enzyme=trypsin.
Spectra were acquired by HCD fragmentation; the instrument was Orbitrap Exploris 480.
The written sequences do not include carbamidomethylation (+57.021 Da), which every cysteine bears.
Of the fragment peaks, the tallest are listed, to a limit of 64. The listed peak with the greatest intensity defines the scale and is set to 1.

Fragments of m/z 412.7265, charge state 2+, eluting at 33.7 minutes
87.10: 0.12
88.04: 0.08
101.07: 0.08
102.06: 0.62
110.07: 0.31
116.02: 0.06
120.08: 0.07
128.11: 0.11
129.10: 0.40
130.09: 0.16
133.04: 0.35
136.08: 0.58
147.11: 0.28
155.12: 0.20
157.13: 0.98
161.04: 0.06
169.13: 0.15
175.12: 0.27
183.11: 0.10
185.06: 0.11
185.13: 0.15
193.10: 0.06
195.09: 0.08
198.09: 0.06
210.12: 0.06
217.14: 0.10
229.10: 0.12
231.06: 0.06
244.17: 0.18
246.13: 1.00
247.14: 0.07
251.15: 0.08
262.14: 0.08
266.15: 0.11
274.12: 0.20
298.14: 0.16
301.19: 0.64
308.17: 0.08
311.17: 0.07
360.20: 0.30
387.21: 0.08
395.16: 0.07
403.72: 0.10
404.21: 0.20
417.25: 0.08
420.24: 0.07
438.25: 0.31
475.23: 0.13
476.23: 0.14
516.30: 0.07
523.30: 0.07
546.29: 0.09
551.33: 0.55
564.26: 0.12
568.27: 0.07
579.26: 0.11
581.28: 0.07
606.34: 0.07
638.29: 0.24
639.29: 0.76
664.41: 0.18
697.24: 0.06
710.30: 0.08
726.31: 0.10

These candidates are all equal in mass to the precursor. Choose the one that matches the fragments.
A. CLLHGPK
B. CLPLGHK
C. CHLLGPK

A (CLLHGPK). For the b and y ions, the match counts are 9 for A, 4 for B and 5 for C.

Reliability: 0.99
Peak labels: immonium H 110.07, y1-H2O 129.10, y1-NH3 130.09, a1 133.04, y1 147.11, y2 244.17, a2 246.13, b2 274.12, y3 301.19, LHG internal 308.17, b3 387.21, parent-H2O^2 403.72, parent-NH3^2 404.21, y4-H2O 420.24, y4 438.25, y5 551.33, b5 581.28, y6 664.41